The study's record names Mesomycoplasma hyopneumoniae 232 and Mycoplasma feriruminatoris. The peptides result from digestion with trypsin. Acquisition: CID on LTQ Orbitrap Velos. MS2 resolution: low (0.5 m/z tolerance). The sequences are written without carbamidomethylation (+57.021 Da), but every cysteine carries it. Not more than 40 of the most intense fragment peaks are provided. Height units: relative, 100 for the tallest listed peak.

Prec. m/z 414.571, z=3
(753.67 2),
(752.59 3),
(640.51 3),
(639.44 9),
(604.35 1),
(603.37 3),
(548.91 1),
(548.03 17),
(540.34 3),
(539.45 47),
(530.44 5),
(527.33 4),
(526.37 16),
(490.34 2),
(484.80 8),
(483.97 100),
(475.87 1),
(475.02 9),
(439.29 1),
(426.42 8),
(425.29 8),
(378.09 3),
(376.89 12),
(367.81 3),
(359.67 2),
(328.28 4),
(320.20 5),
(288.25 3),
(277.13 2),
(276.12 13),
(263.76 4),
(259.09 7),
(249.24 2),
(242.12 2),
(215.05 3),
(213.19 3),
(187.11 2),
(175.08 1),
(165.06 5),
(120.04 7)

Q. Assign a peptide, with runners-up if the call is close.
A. FQDVLLTHLR (99%)

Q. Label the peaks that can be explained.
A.
213.19,y3++
259.09,b2-NH3+
263.76,y4++
276.12,b2+
288.25,y2+
320.20,y5++
367.81,y6-H2O++
376.89,y6++
425.29,y3+
426.42,y7++
475.02,y8-H2O++
483.97,y8++
526.37,y4+
527.33,y4+ 13C
548.03,y9++
603.37,b5+
604.35,b5+ 13C
639.44,y5+
640.51,y5+ 13C
752.59,y6+

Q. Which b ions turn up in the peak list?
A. b2 and b5.

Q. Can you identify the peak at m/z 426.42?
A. m/z: 426.42 | Ion: y7++ | Description: the last 7 residues (VLLTHLR), charge 2+